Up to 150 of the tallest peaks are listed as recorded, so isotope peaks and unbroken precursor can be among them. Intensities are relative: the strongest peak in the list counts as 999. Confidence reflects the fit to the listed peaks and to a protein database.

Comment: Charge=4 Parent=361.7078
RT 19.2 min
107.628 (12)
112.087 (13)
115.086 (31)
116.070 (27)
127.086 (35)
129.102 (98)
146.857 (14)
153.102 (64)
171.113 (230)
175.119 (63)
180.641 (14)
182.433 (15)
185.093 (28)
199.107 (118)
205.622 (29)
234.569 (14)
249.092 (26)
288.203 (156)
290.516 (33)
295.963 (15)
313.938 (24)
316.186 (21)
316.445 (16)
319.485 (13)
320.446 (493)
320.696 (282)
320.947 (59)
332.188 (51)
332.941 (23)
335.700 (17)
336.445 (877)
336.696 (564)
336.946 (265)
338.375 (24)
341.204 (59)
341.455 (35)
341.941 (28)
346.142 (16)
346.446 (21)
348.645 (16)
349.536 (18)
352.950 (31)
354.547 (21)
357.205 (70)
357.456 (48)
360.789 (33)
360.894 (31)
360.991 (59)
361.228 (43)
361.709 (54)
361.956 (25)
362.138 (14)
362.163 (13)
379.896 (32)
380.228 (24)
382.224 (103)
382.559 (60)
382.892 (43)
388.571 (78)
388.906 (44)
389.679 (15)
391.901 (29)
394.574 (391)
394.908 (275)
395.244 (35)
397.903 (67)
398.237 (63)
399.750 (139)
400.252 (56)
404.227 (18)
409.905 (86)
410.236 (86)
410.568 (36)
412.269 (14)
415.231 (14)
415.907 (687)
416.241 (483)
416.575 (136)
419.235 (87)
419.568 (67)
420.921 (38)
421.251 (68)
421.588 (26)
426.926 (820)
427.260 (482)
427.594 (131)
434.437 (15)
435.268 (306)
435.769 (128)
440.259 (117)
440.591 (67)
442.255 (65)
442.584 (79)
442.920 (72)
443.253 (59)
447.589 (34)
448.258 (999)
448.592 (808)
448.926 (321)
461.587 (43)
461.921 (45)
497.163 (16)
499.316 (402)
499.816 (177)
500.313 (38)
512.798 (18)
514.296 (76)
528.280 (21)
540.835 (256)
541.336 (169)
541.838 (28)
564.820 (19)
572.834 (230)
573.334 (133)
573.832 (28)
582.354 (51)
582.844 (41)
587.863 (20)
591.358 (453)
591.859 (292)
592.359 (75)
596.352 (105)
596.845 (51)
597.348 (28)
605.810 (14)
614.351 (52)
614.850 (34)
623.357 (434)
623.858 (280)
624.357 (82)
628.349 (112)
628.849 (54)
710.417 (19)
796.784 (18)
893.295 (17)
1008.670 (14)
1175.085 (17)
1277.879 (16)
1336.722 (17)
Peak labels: 112.09 = imm(R-NH3), 171.11 = a2, 175.12 = y1, 199.11 = b2, 288.20 = y2, 290.52 = y7+++, 335.70 = y5++, 336.45 = y11++++, 336.70 = y11++++ isotope, 336.95 = y11++++ 2nd isotope, 346.14 = int PTM(+15.99), 357.21 = precursor-H2O++++, 357.46 = precursor-H2O++++ isotope, 361.71 = precursor++++, 382.22 = y9+++, 382.56 = y9+++ isotope, 382.89 = y9+++ 2nd isotope, 399.75 = y6++, 400.25 = y6++ isotope, 415.91 = y10+++, 416.24 = y10+++ isotope, 416.58 = y10+++ 2nd isotope, 435.27 = y7++, 435.77 = y7++ isotope, 448.26 = y11+++, 448.59 = y11+++ isotope, 448.93 = y11+++ 2nd isotope, 499.32 = y8++, 499.82 = y8++ isotope, 500.31 = y8++ 2nd isotope, 514.30 = y4, 540.84 = y9-CH4SO++, 541.34 = y9-CH4SO++ isotope, 541.84 = y9-CH4SO++ 2nd isotope, 572.83 = y9++, 573.33 = y9++ isotope, 573.83 = y9++ 2nd isotope, 591.36 = y10-CH4SO++, 591.86 = y10-CH4SO++ isotope, 592.36 = y10-CH4SO++ 2nd isotope, 614.35 = y10-H2O++, 614.85 = y10-H2O++ isotope, 623.36 = y10++, 623.86 = y10++ isotope, 624.36 = y10++ 2nd isotope, 710.42 = b7-CH4SO
Proposed sequence: TPTM(+15.99)KAKRPELR
Confidence in the match: 99%
Modifications: oxidation on M4 | Precursor error: -0.5 ppm | Bonds covered: 10 of 11 | Organism: Homo sapiens | Order taken from the database: P9-E10

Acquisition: Organism: Homo sapiens. The technique used to fragment the peptides was HCD.